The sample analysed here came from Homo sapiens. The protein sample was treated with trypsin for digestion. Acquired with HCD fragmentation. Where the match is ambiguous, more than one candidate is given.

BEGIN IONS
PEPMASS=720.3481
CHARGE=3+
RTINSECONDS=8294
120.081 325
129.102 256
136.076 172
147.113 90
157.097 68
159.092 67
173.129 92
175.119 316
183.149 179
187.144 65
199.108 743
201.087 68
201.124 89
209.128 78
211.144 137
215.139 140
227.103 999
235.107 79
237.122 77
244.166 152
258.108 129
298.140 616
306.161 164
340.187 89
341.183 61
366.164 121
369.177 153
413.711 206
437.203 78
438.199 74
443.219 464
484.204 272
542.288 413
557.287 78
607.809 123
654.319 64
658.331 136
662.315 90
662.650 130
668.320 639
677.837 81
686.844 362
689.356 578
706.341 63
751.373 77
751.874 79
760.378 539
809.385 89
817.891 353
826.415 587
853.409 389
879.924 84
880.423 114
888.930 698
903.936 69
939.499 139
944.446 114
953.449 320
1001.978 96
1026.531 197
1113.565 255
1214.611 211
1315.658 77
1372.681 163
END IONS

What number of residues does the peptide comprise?
Its length is 19 residues.

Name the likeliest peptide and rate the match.
1. [+43.0058]-LPEAADFGTTSSLHFVHMR (99%)

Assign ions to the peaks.
internal-PE (227.103); internal-PE-CO (199.108); y16++ (888.930); y18+++ (668.320); internal-PEA (298.140); y6+ (826.415); y5+ (689.356); y13++ (760.378); y3+ (443.219); y4+ (542.288); y15++ (853.409); y12++ (686.844); y14++ (817.891); imm. F (120.081); y17++ (953.449); y1+ (175.119); internal-PEAAD (484.204); a1+ (129.102); y9+ (1113.565); y10+ (1214.611); y6++ (413.711); y8+ (1026.531); y2+ (306.161); y12+ (1372.681); internal-PEAA (369.177); y7+ (939.499); y11++ (658.331); internal-AAD (258.108); y10++ (607.809); y16-NH3++ (880.423); y17-H2O++ (944.446); y18++ (1001.978); internal-SL-CO (173.129); internal-SL (201.124); b15++ (809.385); y16-H2O++ (879.924); y12-H2O++ (677.837); y13-H2O++ 13C (751.874); y9++ (557.287); y11+ (1315.658); y13-H2O++ (751.373); internal-EA (201.087); b1+ (157.097)